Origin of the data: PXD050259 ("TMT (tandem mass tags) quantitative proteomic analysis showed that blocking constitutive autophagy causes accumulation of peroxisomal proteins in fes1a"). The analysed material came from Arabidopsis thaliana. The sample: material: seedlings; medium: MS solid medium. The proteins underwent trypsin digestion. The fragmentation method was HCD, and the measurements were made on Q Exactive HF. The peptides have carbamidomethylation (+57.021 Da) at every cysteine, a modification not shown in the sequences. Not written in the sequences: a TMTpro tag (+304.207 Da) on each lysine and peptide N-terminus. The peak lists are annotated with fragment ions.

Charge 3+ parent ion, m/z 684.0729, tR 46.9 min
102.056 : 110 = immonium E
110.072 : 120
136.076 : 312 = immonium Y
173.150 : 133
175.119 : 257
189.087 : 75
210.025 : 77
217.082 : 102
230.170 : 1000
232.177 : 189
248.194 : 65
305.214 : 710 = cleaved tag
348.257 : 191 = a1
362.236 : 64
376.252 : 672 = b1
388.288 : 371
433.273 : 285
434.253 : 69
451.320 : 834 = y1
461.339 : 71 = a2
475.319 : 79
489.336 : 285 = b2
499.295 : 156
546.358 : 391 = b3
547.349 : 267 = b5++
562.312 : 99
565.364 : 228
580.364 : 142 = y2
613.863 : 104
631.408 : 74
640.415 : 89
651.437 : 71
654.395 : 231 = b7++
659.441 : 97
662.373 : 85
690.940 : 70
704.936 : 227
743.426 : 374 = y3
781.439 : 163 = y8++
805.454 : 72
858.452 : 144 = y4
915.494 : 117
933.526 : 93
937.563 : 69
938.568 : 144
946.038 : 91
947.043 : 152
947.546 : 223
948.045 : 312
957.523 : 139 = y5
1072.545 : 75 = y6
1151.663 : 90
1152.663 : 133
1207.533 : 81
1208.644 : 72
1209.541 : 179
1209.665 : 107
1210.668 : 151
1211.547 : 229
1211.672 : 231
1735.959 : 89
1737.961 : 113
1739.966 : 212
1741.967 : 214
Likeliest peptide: AIGKDVDYEK
Posterior probability: 0.99
Mods: only the fixed ones | Elemental formula: C74[13C]21H155N15[15N]6O27 | Error: +2.0 ppm | Explained intensity: 41% | Precursor neutral mass: 2049.197 Da | Order taken from the database: none